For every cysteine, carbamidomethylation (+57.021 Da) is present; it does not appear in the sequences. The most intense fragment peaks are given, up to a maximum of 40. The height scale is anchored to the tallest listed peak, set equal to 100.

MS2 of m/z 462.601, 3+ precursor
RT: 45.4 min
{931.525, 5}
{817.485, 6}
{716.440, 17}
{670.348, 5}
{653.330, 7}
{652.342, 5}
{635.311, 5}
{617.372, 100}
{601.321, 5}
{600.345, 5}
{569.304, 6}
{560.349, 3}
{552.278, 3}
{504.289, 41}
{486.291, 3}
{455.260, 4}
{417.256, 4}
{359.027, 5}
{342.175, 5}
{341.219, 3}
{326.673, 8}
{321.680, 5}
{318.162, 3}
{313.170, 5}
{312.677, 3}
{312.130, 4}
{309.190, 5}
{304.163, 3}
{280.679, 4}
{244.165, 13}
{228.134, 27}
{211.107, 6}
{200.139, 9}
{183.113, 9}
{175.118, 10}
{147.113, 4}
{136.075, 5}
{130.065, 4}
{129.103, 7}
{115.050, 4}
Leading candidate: LNLNNTVLSK[GG]R (99%)
Calculated mass: 1384.7787 Da
Intensity explained: 73%
Cleavages seen: 9 of 10
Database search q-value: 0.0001
Protein: Bifunctional glutamate/proline--tRNA ligase (Eprs1, Q8CGC7)
Species: Mus musculus
Order taken from the database: L1-N2
Annotated peaks: 175.118 y1, 200.139 a2, 211.107 b2-NH3, 228.134 b2, 309.190 y4 2+, 341.219 b3, 342.175 int(NLN), 417.256 y2, 455.260 b4, 504.289 y3, 552.278 b5-NH3, 569.304 b5, 600.345 y4-NH3, 617.372 y4, 652.342 b6-H2O, 653.330 b6-NH3, 670.348 b6, 716.440 y5, 817.485 y6, 931.525 y7

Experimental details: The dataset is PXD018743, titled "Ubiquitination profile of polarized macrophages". The sample was prepared from Mus musculus. Urea lysis, DTT reduction, iodoacetamide alkylation, trypsin digestion, C18 desalting, K-ε-GG antibody enrichment (PTMScan); nanoLC on 30 cm C18 column, Q Exactive Plus data-dependent top 10, positive mode. Sample details: material: macrophages; treatment: vehicle (PBS); extract: K-ε-GG ubiquitin remnant peptide enrichment. Enzyme used for proteolysis: trypsin. How were the ions fragmented? By HCD.